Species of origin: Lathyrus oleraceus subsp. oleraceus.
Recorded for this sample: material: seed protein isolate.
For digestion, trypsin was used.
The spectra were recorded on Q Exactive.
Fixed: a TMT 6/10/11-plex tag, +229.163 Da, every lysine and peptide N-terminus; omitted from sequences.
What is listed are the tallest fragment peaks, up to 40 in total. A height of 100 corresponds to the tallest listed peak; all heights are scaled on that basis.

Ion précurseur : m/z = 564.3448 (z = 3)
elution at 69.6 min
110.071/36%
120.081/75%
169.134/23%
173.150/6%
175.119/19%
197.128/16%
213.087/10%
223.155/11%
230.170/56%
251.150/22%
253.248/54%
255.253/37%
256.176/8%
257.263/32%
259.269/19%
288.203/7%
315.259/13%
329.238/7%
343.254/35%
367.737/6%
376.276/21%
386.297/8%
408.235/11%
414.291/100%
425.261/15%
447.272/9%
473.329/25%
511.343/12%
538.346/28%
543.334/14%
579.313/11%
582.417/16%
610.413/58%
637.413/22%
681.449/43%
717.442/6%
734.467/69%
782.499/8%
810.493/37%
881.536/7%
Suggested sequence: LAPVAEFPVLHLR
Confidence: 99%
Modifications: only the fixed ones; Chemical formula: C78[13C]4H132N19[15N]O18; Theoretical neutral mass: 1690.0133 Da; Precursor mass error: -0.4 ppm; Intensity explained: 76%; Species: Pisum sativum; Precursor neutral mass: 1690.013 Da
Explained peaks: 110.071 (imm. H), 120.081 (imm. F), 169.134 (internal PV-CO), 175.119 (y1), 197.128 (internal PV), 223.155 (internal LH-CO), 230.170 (whole tag), 251.150 (internal LH), 288.203 (y2), 315.259 (a1), 343.254 (b1), 367.737 (y6++), 386.297 (a2), 408.235 (y3-NH3), 414.291 (b2), 425.261 (y3), 447.272 (internal PVLH), 511.343 (b3), 538.346 (y4), 582.417 (a4), 610.413 (b4), 637.413 (y5), 681.449 (b5), 717.442 (y6-NH3), 734.467 (y6), 782.499 (a6), 810.493 (b6), 881.536 (y7)